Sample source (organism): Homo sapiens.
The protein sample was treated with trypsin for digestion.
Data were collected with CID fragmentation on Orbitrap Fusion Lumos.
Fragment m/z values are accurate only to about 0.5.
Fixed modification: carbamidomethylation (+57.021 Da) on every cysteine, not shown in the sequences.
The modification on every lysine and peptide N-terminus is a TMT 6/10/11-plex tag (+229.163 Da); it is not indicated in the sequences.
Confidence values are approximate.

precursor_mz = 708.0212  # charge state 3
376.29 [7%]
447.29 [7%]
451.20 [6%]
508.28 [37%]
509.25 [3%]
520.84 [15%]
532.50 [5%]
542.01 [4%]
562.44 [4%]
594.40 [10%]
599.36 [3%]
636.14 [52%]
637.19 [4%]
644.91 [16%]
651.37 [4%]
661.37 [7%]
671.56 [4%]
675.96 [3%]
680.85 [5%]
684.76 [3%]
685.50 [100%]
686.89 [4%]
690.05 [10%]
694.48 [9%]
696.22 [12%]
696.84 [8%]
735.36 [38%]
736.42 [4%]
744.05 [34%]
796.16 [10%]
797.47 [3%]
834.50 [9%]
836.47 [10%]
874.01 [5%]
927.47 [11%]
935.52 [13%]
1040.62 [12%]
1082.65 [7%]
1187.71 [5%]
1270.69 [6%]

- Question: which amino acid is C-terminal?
  R, that is, arginine.

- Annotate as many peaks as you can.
  451.20: y3 +EM[Oxidation]R
508.28: y4 +G
735.36: y6 +VQ
834.50: y7 +V
935.52: y8 +T
1082.65: y9 +F
542.01: y9²⁺
927.47: b6
1040.62: b7 +L
520.84: b7²⁺
1187.71: b8 +F
594.40: b8²⁺
644.91: b9²⁺ +T
744.05: b11²⁺ +VV
1270.69: b9-H2O
685.50: b10-H2O²⁺
636.14: b9-H2O²⁺ or y5
694.48: b10²⁺ or b4-H2O
509.25: y4 isotope
736.42: y6 isotope

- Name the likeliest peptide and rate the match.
  FGYDTNLFTVVQGEM[Oxidation]R
Match confidence: very high